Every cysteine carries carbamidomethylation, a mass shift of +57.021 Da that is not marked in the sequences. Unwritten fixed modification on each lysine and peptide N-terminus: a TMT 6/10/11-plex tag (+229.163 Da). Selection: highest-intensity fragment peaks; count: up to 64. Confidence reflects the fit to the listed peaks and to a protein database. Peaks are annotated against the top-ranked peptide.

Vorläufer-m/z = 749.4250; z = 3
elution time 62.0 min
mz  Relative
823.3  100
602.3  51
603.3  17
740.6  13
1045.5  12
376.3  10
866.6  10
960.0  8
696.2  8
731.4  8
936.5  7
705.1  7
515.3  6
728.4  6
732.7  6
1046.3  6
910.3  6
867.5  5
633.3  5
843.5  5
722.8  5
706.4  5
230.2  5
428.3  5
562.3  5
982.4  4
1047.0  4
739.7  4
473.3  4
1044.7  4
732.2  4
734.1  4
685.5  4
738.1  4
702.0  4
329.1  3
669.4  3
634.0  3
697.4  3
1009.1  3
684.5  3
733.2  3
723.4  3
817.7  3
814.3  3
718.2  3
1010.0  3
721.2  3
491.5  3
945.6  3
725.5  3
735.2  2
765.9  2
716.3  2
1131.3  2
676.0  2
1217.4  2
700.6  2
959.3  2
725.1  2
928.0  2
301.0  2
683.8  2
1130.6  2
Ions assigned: b1 = 329.1 | y1 = 376.3 | b2 = 428.3 | b3 = 515.3 | y3 = 602.3 | y3 iso1 = 603.3 | b5 = 669.4 | y8(2+) = 740.6 | b11(2+) = 823.3 | y11(2+) = 866.6 | y13(2+) = 960.0
Ranking:
* VVSPGPENKYDPEK [confident, 99%]
Molecular formula: C93[13C]12H167N20[15N]3O30
Calculated monoisotopic mass: 2245.2563 Da
Error: -1.4 ppm
Matched intensity: 52%
Cleavages seen: 7 of 13
Protein match: Protein shisa-6 (Shisa6, Q3UH99)
Residues: 164-177
Species: Mus musculus
Residues whose order the peaks leave open: P4-G5, E7-D11, P12-E13

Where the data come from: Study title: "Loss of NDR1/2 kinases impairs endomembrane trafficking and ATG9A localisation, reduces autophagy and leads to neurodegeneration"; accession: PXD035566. organism=Mus musculus. The study asks how loss of the kinases NDR1 and NDR2 in neurons affects brain proteostasis, endocytosis and autophagy. Hippocampi from five neuron-specific Ndr1/2 double knockout mice and five control littermates at postnatal day 20 were TMT 10-plex labelled and analysed for total proteome and phosphoproteome. Only two runs are deposited: one high-pH fraction of the total proteome acquired with two fragmentation methods. Recorded for this sample: strain: C57BL/6J background; material: hippocampus; time: postnatal day 20; extract: total proteome (phospho-enrichment flow-through), high-pH reversed-phase fraction; tmt mix: 5 control and 5 Ndr1/2 double knockout hippocampi; fraction: high-pH fraction 4. The peptides come from proteins digested with trypsin. The fragmentation method was CID, and the measurements were made on Orbitrap Eclipse. Expect fragment mass errors of up to 0.5 m/z.